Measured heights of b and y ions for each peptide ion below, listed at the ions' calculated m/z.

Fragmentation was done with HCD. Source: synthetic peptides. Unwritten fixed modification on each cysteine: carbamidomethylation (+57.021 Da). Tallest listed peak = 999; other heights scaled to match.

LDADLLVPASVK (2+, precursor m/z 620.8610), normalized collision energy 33
147.11 = 30 y1
229.12 = 519 b2
246.18 = 30 y2
300.16 = 190 b3
333.21 = 80 y3
404.25 = 30 y4
415.18 = 340 b4
501.30 = 999 y5
528.27 = 150 b5
600.37 = 420 y6
641.35 = 30 b6
713.46 = 350 y7
826.54 = 130 y8
941.57 = 100 y9
1012.60 = 110 y10
1127.63 = 60 y11

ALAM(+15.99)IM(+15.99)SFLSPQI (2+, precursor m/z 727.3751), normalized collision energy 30
132.10 = 20 y1
185.13 = 40 b2
256.17 = 50 b3
260.16 = 110 y2
357.21 = 999 y3
403.20 = 130 b4
444.25 = 210 y4
516.29 = 70 b5
663.32 = 100 b6
750.35 = 70 b7
897.42 = 120 b8
1010.50 = 70 b9
1097.54 = 80 b10

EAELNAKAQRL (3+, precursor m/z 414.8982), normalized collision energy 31
132.10 = 10 y1
201.09 = 90 b2
288.20 = 60 y2
308.20 = 180 y5++
343.72 = 210 y6++
400.74 = 549 y7++
416.26 = 190 y3
457.28 = 330 y8++
487.30 = 999 y4
521.80 = 190 y9++
557.32 = 50 y10++
615.39 = 430 y5
686.43 = 300 y6
800.47 = 240 y7
913.56 = 20 y8

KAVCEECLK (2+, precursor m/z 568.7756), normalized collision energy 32
147.11 = 462 y1
200.14 = 185 b2
260.20 = 111 y2
299.21 = 203 b3
419.68 = 74 y6++
420.23 = 259 y3
459.24 = 55 b4
549.27 = 222 y4
588.28 = 111 b5
678.31 = 315 y5
717.32 = 148 b6
838.34 = 888 y6
877.35 = 222 b7
937.41 = 795 y7
990.44 = 222 b8
1008.45 = 999 y8

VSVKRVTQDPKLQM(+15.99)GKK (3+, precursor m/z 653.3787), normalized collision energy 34
147.11 = 220 y1
187.11 = 80 b2
240.14 = 20 y4++
275.21 = 40 y2
332.23 = 30 y3
424.75 = 40 y7++
473.28 = 729 y8++
479.26 = 40 y4
507.29 = 180 b9++
570.37 = 40 b5
607.32 = 50 y5
619.86 = 40 b11++
645.35 = 30 y11++
676.41 = 20 b12++
720.41 = 160 y6
740.44 = 30 b13++
770.49 = 20 b7
848.50 = 30 y7
898.55 = 120 b8
945.55 = 90 y8
1013.57 = 999 b9

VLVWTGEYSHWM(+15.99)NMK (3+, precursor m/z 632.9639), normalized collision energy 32
147.11 = 190 y1
213.16 = 999 b2
278.15 = 80 y2
312.23 = 100 b3
392.20 = 90 y3
431.69 = 50 y6++
498.31 = 20 b4
539.23 = 100 y4
556.74 = 70 y8++
599.36 = 10 b5
621.26 = 40 y9++
649.77 = 380 y10++
700.29 = 719 y11++
725.31 = 220 y5
793.33 = 569 y12++
842.87 = 280 y13++
862.37 = 150 y6
899.41 = 50 y14++
949.40 = 180 y7
1112.47 = 120 y8
1241.51 = 30 y9
1298.53 = 150 y10
1399.58 = 160 y11

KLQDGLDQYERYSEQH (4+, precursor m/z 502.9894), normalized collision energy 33
156.08 = 999 y1
242.19 = 60 b2
243.14 = 40 b4++
271.65 = 20 b5++
284.14 = 30 y2
370.24 = 110 b3
410.19 = 50 y6++
413.18 = 20 y3
474.71 = 170 y7++
485.27 = 100 b4
500.21 = 30 y4
542.29 = 290 b5
547.24 = 10 y13+++
556.24 = 280 y8++
620.27 = 100 y9++
655.38 = 80 b6
663.27 = 20 y5
677.79 = 170 y10++
770.40 = 50 b7
948.42 = 10 y7